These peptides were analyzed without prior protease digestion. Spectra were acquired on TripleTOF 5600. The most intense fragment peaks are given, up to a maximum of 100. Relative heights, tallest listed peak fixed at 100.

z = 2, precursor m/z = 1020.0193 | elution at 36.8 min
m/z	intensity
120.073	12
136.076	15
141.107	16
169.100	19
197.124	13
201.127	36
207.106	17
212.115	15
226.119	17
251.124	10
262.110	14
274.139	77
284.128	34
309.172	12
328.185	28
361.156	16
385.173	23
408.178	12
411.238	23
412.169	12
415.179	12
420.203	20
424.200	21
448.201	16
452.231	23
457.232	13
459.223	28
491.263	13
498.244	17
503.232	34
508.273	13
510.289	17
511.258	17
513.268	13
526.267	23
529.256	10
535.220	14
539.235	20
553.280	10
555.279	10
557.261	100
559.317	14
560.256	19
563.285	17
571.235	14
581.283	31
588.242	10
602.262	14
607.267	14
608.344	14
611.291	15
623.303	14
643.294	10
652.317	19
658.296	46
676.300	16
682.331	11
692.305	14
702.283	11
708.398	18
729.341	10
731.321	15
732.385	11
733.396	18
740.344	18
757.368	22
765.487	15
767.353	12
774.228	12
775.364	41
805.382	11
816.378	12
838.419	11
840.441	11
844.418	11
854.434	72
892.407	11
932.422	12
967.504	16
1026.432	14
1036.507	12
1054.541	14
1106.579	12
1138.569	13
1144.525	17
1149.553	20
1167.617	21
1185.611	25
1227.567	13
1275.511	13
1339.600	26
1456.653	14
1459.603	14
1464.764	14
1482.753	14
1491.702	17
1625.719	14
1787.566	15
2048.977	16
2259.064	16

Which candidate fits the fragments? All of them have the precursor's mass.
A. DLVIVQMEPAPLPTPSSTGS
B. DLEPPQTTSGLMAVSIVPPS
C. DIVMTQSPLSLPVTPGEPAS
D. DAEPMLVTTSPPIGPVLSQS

C, which is DIVMTQSPLSLPVTPGEPAS. b and y ions matched to peaks: 1 for A, 0 for B, 12 for C and 0 for D.

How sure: 0.99
Peak identities: 201.127 [a2] | 274.139 [y3] | 328.185 [b3] | 385.173 [y4-18] | 459.223 [b4] | 539.235 [y6-18] | 557.261 [y6] | 658.296 [y7] | 757.368 [y8] | 775.364 [b7] | 854.434 [y9] | 967.504 [y10] | 1036.507 [y11-18] | 1054.541 [y11] | 1167.617 [y12] | 1185.611 [b11] | 1464.764 [b14-18] | 1482.753 [b14]